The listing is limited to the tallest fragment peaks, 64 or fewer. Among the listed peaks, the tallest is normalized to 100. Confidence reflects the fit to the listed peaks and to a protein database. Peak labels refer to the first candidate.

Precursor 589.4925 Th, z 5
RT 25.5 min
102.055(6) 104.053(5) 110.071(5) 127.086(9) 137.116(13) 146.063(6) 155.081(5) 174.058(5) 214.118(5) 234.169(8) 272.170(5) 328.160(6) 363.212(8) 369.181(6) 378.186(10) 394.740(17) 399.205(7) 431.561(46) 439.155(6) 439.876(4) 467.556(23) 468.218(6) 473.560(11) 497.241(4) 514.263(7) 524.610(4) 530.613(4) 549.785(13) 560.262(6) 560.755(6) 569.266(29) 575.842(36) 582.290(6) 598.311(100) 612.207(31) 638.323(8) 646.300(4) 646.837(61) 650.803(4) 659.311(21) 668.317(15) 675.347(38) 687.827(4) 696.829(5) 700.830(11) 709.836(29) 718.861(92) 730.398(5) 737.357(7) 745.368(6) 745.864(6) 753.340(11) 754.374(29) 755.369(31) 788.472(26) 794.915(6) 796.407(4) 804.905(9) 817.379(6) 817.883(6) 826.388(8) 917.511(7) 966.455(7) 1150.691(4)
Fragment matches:
- 102.055: a1
- 127.086: internal GP-CO
- 155.081: internal GP
- 214.118: b5+++
- 272.170: y2
- 369.181: b6-H2O++
- 378.186: b6++
- 399.205: y11+++
- 431.561: y12+++
- 514.263: y9++
- 549.785: y10++
- 560.262: b11-H2O++
- 560.755: b11-NH3++
- 569.266: b11++
- 598.311: y11++
- 638.323: y12-NH3++
- 646.837: y12++
- 659.311: b13-H2O++
- 668.317: b13++
- 675.347: y13++
- 709.836: b14-H2O++
- 718.861: y14++
- 737.357: b6-H2O
- 745.864: y15-NH3++
- 755.369: b6
- 804.905: y16++
- 817.379: b17-H2O++
- 817.883: b17-H2O++ iso1
- 826.388: b17++
- 966.455: b8
Proposed sequence: EKREPDPNGGGPTTASGPPAAAEEAQRPR (fairly confident, 90%)
Mods: none | Chemical formula: C121H195N41O45 | Precursor mass error: +1.0 ppm | Bonds covered: 12 of 28 | From protein: Protein MTSS 1 (MTSS1, O43312) | Protein positions: 431-459 | Neutral mass: 2942.426 Da

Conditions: The biological source of the sample is Homo sapiens. Conditions of this sample: extract: whole proteome; method: triplex SILAC (light/medium/heavy), basic reversed-phase fractionation, Q Exactive; silac mix: light lenalidomide 1 uM, medium lenalidomide 10 uM, heavy DMSO; fraction: 09. The proteins were cleaved with trypsin. The method of fragmentation was HCD.